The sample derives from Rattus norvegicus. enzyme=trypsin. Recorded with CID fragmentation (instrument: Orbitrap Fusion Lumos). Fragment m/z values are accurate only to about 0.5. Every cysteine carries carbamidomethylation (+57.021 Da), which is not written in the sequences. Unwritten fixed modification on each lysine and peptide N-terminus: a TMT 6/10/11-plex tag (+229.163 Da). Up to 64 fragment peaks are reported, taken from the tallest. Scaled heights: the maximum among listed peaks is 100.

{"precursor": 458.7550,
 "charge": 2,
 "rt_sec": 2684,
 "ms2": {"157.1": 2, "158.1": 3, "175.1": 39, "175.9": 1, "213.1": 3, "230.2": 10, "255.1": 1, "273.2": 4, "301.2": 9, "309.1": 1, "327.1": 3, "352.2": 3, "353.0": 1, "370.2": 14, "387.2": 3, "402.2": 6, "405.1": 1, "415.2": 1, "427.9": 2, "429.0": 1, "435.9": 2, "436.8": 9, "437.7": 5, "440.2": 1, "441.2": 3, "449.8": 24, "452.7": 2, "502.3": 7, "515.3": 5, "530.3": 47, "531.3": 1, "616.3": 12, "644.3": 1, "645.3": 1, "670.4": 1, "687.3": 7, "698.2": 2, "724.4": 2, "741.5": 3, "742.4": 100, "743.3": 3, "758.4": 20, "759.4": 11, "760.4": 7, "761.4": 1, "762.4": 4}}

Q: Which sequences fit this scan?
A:
* ATGAPDR	90%

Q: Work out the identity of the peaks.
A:
175.1: y(1)
387.2: y(3)
515.3: y(5)
616.3: y(6)
301.2: b(1)
402.2: b(2)
530.3: b(4)
742.4: b(6)
158.1: y(1)-NH3
370.2: y(3)-NH3
502.3: a(4)
449.8: p-H2O++
531.3: b(4) isotope
743.3: b(6) isotope

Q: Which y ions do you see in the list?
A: y1, y3, y5 and y6.

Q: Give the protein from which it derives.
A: Bifunctional glutamate/proline--tRNA ligase (Eprs1, A0A8I6GJ92), residues 174 to 180; the same sequence is also encoded elsewhere (other genes: 1).

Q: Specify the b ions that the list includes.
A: b1, b2, b4 and b6.

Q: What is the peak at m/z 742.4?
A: The ion at m/z 742.4 is b(6), corresponding to the first 6 residues (ATGAPD), charge 1+.